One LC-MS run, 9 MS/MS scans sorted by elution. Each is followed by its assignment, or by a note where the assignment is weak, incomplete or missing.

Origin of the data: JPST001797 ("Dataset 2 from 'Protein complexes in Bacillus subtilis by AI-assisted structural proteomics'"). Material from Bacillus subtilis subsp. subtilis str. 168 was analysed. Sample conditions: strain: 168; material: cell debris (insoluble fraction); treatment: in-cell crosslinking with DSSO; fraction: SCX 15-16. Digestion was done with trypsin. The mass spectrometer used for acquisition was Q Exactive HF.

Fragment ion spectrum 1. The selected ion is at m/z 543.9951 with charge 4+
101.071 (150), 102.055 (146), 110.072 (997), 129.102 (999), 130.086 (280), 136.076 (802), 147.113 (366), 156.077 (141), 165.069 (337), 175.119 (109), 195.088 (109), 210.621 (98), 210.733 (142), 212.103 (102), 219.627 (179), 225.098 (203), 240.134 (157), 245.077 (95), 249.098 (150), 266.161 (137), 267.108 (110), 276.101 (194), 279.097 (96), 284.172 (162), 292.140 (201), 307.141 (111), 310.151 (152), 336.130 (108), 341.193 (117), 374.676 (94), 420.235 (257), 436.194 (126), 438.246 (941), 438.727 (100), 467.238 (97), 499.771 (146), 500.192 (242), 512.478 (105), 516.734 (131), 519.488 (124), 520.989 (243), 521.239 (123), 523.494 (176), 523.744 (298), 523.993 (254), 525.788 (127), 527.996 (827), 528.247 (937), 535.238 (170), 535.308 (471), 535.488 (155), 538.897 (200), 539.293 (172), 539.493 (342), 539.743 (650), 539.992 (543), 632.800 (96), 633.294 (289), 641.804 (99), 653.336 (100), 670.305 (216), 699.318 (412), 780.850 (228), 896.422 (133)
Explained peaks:
y1 +K 147.113
y2 +H 284.172
y3 +G 341.193
y4 +P 438.246
y4^2+ 219.627
y5 +T 539.293
y6 +N 653.336
y8 +NE 896.422
y11^2+ +EEK 641.804
y12^2+ +D 699.318
y13^2+ +Y 780.850
y16^3+ +SHL 633.294
b2 +M[Oxidation]Q 276.101
b4 +SH 500.192
b5^2+ +L 307.141
y1-H2O 129.102
y1-NH3 130.086
y2-H2O 266.161
y4-H2O 420.235
y11-H2O^2+ 632.800
b2-CH4SO 212.103
b4-CH4SO 436.194
prec-CH4SO^4+ 527.996
prec-H2O^4+ 539.493
prec-NH3^4+ 539.743
GH internal 195.088
SH internal 225.098
DE internal 245.077
YD internal 279.097
PGH internal 292.140
imm. Q 101.071
imm. E 102.055
imm. H 110.072
imm. Y 136.076
prec-CH4SO^4+ isotope 528.247
prec-NH3^4+ isotope 539.992
Putative IDs:
1. M[Oxidation]QSHLYDEEKNENTPGHK (confidence 99%)

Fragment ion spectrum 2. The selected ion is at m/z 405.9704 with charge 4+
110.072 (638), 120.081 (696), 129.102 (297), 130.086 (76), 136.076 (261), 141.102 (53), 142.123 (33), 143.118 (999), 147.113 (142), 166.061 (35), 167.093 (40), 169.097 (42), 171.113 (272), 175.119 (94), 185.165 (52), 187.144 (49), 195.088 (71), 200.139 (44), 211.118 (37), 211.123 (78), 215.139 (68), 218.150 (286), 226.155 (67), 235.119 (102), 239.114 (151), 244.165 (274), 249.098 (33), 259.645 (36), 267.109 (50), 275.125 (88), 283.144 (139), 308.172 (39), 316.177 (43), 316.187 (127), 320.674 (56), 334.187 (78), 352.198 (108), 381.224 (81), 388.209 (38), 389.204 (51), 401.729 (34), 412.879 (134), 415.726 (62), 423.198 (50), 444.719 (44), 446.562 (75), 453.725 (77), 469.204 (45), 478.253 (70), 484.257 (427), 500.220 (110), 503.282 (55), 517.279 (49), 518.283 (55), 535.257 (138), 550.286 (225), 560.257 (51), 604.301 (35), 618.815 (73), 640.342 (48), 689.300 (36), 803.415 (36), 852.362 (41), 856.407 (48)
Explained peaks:
y1 +K 147.113
y2 +P 244.165
y3 +H 381.224
y4 +H 518.283
y4^2+ 259.645
y5^2+ +L 316.187
y7 +GD 803.415
y10^2+ +PAQ 550.286
y11^2+ +H 618.815
y11^3+ 412.879
y12^3+ +T 446.562
y13^3+ +L 484.257
y14^3+ +V 517.279
y14^4+ 388.209
b2 +AV 171.113
y1-H2O 129.102
y1-NH3 130.086
y2-H2O 226.155
a2 143.118
PA-CO internal 141.102
PA internal 169.097
LT-CO internal 187.144
TH-CO internal 211.118
LT internal 215.139
HP internal 235.119
TH internal 239.114
HH internal 275.125
LTH-H2O internal 334.187
LTH internal 352.198
GDLH internal 423.198
PAQGD internal 469.204
imm. H 110.072
Putative IDs:
1. AVLTHPAQGDLHHPK (confidence 99%)

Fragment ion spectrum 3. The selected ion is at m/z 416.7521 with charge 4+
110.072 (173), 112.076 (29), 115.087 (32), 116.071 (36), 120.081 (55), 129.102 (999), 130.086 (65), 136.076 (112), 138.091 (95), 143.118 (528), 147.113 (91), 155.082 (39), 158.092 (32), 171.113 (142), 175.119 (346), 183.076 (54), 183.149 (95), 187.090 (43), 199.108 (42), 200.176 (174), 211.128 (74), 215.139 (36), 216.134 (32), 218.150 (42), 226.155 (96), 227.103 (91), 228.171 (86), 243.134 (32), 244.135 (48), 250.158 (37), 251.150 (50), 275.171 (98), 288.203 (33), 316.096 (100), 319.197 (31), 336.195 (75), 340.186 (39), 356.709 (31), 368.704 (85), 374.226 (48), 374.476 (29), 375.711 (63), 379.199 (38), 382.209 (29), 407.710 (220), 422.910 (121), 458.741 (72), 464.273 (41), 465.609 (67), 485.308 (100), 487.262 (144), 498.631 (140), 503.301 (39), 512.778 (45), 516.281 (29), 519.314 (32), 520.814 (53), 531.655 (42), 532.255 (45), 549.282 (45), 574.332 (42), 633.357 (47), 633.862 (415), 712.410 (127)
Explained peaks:
y1 +R 175.119
y5 487.262
y5^2+ 244.135
y7 +PK 712.410
y7^2+ 356.709
y9^2+ +SK 464.273
y10^2+ +L 520.814
y12^2+ +PE 633.862
y12^3+ 422.910
y13^3+ +K 465.609
y14^3+ +V 498.631
y14^4+ 374.226
y15^3+ +V 531.655
b2 +AV 171.113
y1-NH3 158.092
a2 143.118
PEL internal 340.186
y14^4+ isotope 374.476
Putative IDs:
1. AVVKPELSKPKPGTGR (confidence 99%)

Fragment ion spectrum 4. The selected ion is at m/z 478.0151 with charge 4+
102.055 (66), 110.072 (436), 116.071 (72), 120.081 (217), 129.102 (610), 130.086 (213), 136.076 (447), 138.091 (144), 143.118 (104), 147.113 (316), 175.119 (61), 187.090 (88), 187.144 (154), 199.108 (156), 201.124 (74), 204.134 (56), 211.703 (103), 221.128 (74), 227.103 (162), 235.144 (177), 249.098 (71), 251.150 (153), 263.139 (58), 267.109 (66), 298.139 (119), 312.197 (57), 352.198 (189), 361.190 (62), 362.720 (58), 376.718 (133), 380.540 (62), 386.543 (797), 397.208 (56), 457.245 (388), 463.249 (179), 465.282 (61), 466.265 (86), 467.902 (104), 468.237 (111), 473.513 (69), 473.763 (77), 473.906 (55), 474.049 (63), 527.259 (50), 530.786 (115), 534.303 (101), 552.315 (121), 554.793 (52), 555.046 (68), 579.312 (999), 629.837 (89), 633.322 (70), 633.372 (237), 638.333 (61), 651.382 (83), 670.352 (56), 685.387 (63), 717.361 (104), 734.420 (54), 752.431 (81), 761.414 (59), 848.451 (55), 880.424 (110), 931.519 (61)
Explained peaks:
y1 +K 147.113
y5 633.322
y6 +K 761.414
y8 +AV 931.519
y8^2+ 466.265
y9^2+ +E 530.786
y10^2+ +P 579.312
y10^3+ 386.543
y11^2+ +T 629.837
b3 +TLH 352.198
b4 +I 465.282
b5 +S 552.315
b6 +V 651.382
b7 +T 752.431
b7^2+ 376.718
y1-H2O 129.102
y1-NH3 130.086
b5-H2O 534.303
b6-H2O 633.372
b7-H2O 734.420
a2 187.144
prec-H2O^4+ 473.513
prec-NH3^4+ 473.763
TP internal 199.108
IS internal 201.124
PE internal 227.103
LH internal 251.150
PEA internal 298.139
PEAV internal 397.208
imm. E 102.055
imm. H 110.072
Putative IDs:
1. TLHISVTPEAVKDENKK (confidence 99%)

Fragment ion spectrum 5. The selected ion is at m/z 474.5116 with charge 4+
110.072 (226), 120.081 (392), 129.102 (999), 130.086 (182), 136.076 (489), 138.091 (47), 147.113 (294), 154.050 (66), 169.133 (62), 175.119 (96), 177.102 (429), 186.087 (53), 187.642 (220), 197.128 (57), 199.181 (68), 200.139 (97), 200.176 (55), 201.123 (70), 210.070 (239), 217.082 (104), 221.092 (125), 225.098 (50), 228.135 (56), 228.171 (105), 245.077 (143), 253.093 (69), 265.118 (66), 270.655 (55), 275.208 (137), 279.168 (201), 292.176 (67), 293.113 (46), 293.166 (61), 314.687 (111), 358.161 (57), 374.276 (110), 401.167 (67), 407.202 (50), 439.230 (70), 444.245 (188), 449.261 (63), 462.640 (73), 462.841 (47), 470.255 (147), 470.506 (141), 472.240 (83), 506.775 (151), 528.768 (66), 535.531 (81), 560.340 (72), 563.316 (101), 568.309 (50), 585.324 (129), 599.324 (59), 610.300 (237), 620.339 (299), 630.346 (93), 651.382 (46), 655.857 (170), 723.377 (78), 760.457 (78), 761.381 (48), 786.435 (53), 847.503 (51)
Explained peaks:
y1 +K 147.113
y2 +K 275.208
y3 +V 374.276
y3^2+ 187.642
y5 +AD 560.340
y7 +SI 760.457
y8^2+ +H 449.261
y9^2+ +D 506.775
y10^2+ +I 563.316
y11^2+ +N 620.339
y12^2+ +A 655.857
y16^3+ 599.324
b2 +VK 228.171
b4 +DE 472.240
b5 +L 585.324
b5^2+ 293.166
b14^2+ 761.381
y1-H2O 129.102
y1-NH3 130.086
a2 200.176
a4 444.245
prec-NH3^4+ 470.255
DEL internal 358.161
imm. H 110.072
prec-NH3^4+ isotope 470.506
Putative IDs:
1. VKDELANIDHSIADVKK (confidence 99%)

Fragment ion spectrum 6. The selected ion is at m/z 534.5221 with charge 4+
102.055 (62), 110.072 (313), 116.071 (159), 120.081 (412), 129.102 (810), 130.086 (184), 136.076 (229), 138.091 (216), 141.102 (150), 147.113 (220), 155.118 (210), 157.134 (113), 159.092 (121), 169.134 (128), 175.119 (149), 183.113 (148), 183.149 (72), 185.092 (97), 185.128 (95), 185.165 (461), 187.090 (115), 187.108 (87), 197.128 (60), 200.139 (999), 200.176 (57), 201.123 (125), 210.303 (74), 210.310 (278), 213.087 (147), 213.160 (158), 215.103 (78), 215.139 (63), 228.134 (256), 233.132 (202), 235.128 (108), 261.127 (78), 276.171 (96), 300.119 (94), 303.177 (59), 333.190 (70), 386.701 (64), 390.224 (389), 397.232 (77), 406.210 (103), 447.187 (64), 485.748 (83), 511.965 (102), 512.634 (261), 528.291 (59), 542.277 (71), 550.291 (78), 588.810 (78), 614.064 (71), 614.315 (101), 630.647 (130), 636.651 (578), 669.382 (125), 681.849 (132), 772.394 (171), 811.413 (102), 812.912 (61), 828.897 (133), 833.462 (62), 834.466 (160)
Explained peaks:
y1 +K 147.113
y11^2+ 588.810
y12^2+ +W 681.849
y17^3+ 636.651
b2 +NI 228.134
y1-H2O 129.102
y1-NH3 130.086
a2 200.139
PDS internal 300.119
PDSF internal 447.187
imm. H 110.072
imm. F 120.081
imm. W 159.092
Putative IDs:
1. NIPDSFVWSADHTKPGVHK (confidence 60%)

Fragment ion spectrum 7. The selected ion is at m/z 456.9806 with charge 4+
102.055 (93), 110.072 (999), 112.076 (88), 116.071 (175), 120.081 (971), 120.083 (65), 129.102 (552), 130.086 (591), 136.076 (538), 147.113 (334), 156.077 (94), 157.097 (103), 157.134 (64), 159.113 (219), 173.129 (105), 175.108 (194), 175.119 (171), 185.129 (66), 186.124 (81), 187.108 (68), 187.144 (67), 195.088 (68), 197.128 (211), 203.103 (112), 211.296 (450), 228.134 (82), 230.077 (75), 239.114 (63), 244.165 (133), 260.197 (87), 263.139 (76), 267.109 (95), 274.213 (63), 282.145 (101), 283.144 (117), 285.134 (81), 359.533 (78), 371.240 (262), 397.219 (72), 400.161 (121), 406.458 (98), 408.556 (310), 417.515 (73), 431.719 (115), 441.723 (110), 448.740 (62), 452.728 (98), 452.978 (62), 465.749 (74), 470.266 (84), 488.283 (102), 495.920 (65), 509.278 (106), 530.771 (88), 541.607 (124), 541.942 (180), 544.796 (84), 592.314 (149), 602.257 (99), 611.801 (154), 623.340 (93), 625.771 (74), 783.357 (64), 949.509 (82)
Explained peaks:
y1 +K 147.113
y2 +L 260.197
y3^2+ +L 187.144
y4^2+ +N 244.165
y8^2+ 470.266
y9^3+ +H 359.533
y10^3+ +F 408.556
y12^3+ +FD 495.920
y13^3+ +H 541.607
y13^4+ 406.458
y14^4+ +T 431.719
b2 +TT 203.103
b5 +HFD 602.257
b13^2+ 783.357
y1-H2O 129.102
y1-NH3 130.086
a2 175.108
prec-NH3^4+ 452.728
NL internal 228.134
DN internal 230.077
TH internal 239.114
HF internal 285.134
HFD internal 400.161
imm. H 110.072
imm. F 120.081
prec-NH3^4+ isotope 452.978
y13^3+ isotope 541.942
Putative IDs:
1. TTHFDFHSIHDNLLK (confidence 99%)

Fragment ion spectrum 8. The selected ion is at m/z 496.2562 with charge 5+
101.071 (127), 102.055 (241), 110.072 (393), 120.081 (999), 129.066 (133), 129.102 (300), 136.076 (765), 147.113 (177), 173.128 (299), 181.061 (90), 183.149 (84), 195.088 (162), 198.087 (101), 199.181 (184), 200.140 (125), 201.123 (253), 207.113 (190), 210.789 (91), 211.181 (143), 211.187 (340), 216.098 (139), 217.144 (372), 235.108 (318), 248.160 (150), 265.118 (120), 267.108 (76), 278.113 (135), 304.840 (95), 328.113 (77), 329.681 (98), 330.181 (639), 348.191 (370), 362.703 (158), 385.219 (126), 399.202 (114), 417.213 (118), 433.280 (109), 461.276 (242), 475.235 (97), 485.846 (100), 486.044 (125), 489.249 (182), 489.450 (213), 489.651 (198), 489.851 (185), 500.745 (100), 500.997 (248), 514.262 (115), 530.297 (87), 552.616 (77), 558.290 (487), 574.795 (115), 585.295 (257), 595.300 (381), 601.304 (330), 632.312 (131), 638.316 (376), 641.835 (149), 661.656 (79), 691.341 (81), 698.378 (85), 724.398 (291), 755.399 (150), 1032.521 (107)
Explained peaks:
y1 +K 147.113
y2 +T 248.160
y3 +H 385.219
y4 +E 514.262
y6 +PI 724.398
y6^2+ 362.703
y9 +GHN 1032.521
y10^2+ +H 585.295
y11^2+ +I 641.835
y12^2+ +L 698.378
y13^2+ +N 755.399
y14^3+ +Y 558.290
y15^3+ +E 601.304
b2 +FS 235.108
b3 +I 348.191
b4 +I 461.276
y1-H2O 129.102
b3-H2O 330.181
b5-H2O 530.297
a2 207.113
a4 433.280
SI-CO internal 173.128
HG internal 195.088
SQ-H2O internal 198.087
SI internal 201.123
SQ internal 216.098
EH internal 267.108
YN internal 278.113
imm. Q 101.071
imm. E 102.055
imm. H 110.072
imm. F 120.081
imm. Y 136.076
Putative IDs:
1. FSIISQEYNLIHGHNPIEHTK (confidence 99%)

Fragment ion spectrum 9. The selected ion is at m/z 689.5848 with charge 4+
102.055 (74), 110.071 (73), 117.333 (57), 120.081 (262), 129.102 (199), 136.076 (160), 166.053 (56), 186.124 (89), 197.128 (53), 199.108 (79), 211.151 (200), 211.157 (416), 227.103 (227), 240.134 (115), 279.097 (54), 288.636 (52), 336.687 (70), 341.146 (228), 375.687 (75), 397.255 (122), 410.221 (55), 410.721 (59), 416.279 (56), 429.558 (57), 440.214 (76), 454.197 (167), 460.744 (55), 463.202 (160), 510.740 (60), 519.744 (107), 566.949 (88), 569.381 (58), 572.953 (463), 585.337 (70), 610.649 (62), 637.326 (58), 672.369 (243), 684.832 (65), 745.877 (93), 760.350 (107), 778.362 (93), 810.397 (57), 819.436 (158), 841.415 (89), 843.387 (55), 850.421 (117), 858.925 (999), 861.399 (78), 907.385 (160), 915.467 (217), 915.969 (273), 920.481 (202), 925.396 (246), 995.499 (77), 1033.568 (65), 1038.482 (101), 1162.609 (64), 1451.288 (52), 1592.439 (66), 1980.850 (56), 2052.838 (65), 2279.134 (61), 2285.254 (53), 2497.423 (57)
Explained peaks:
y3 +HLK 397.255
y5 +ST 585.337
y6 +S 672.369
y6^2+ 336.687
y7 +F 819.436
y7^2+ 410.221
y8 +T 920.481
y8^2+ 460.744
y9 +L 1033.568
y10 +E 1162.609
y13^2+ +NVD 745.877
y14^2+ +E 810.397
y15^2+ +P 858.925
y15^3+ 572.953
y16^2+ +L 915.467
y16^3+ 610.649
b6 778.362
b7 +M[Oxidation] 925.396
b7^2+ 463.202
b8 +L 1038.482
b8^2+ 519.744
y1-H2O 129.102
b2-H2O 240.134
b6-H2O 760.350
b7-CH4SO 861.399
b7-H2O 907.385
b7-H2O^2+ 454.197
b8-H2O^2+ 510.740
a1 102.055
prec-H2O^4+ 684.832
PE-CO internal 199.108
PE internal 227.103
YD internal 279.097
PEN internal 341.146
PENV internal 440.214
imm. H 110.071
imm. F 120.081
imm. Y 136.076
y7^2+ isotope 410.721
y16^2+ isotope 915.969
Putative IDs:
1. EKYDELM[Oxidation]LPENVDELTFSSTHLK selected as M+1 (confidence 90%)